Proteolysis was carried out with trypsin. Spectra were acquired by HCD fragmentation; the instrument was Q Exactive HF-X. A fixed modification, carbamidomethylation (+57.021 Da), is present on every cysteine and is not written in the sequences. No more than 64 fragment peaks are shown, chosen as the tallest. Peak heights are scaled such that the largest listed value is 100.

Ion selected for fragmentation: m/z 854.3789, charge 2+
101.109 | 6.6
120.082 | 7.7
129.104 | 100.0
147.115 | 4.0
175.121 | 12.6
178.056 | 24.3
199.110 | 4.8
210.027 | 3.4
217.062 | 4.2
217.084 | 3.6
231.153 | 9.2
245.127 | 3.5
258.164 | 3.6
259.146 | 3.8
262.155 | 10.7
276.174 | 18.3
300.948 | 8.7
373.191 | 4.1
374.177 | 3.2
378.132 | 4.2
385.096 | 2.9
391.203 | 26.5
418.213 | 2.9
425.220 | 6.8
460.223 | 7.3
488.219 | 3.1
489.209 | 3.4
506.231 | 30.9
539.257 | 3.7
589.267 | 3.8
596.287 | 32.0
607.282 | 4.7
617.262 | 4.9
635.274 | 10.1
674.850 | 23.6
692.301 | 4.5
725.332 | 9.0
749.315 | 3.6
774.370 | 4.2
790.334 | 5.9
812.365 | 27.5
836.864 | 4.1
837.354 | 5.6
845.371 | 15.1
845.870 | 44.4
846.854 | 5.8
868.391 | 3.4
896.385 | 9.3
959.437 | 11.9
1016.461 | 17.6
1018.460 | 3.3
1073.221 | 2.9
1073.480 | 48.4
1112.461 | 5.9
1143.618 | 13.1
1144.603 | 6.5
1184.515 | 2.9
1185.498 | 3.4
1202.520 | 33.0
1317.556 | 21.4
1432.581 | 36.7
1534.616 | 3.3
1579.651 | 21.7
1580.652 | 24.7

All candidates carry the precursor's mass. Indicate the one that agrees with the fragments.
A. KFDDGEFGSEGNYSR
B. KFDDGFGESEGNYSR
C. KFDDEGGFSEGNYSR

KFDDEGGFSEGNYSR, choice C.

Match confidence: 99%
Assignments: 101.109 (a1+), 120.082 (imm F), 175.121 (y1+), 217.084 (internal SE), 245.127 (y2-NH3+), 258.164 (b2-H2O+), 259.146 (b2-NH3+), 262.155 (y2+), 276.174 (b2+), 373.191 (b3-H2O+), 374.177 (b3-NH3+), 378.132 (internal FDD), 391.203 (b3+), 425.220 (y3+), 488.219 (b4-H2O+), 489.209 (b4-NH3+), 506.231 (b4+), 596.287 (y5+), 607.282 (a5+), 617.262 (b5-H2O+), 635.274 (b5+), 692.301 (b6+), 725.332 (y6+), 749.315 (b7+), 790.334 (y14++), 812.365 (y7+), 845.371 (p-H2O++), 845.870 (p-NH3++), 868.391 (a8+), 896.385 (b8+), 959.437 (y8+), 1016.461 (y9+), 1073.480 (y10+), 1112.461 (b10+), 1184.515 (y11-H2O+), 1185.498 (y11-NH3+), 1202.520 (y11+), 1317.556 (y12+), 1432.581 (y13+), 1579.651 (y14+), 1580.652 (y14+ iso1)